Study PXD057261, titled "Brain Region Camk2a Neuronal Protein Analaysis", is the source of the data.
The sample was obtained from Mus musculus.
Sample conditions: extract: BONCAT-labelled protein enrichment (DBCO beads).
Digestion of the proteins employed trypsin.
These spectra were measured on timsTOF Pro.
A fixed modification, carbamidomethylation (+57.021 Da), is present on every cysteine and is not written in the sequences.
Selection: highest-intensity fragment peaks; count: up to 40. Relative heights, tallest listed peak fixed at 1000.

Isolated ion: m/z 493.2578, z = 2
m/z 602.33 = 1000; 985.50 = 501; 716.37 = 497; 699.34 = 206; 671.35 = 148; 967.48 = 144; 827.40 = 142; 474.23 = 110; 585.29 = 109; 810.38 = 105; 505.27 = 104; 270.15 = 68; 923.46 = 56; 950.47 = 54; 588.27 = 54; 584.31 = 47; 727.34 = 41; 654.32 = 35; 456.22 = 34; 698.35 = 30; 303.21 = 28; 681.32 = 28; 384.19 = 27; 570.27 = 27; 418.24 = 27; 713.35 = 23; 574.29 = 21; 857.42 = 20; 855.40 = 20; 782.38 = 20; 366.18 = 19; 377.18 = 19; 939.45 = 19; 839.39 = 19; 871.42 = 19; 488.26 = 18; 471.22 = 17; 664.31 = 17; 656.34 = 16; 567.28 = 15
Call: [+27.9949]-LQNPSDRK
Certainty: 85%
Runners-up: -
Chemical formula: C40H68N14O15
Theoretical neutral mass: 984.4989 Da
Explained intensity: 73%
Backbone bonds with an ion: 6 of 7
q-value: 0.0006
From protein: Vesicle-associated membrane protein-associated protein A (Vapa, Q9WV55)
Protein positions: 39-46
Measured neutral mass: 984.501 Da
Assignments: [(602.33, "y5+"), (985.50, "precursor+"), (716.37, "y6+"), (699.34, "y6-NH3+"), (827.40, "y7-NH3+"), (585.29, "y5-NH3+"), (505.27, "y4+"), (270.15, "b2+"), (584.31, "y5-H2O+"), (456.22, "internal-PSDR"), (698.35, "y6-H2O+"), (303.21, "y2+"), (384.19, "b3+"), (418.24, "y3+"), (366.18, "b3-H2O+"), (839.39, "b7+")]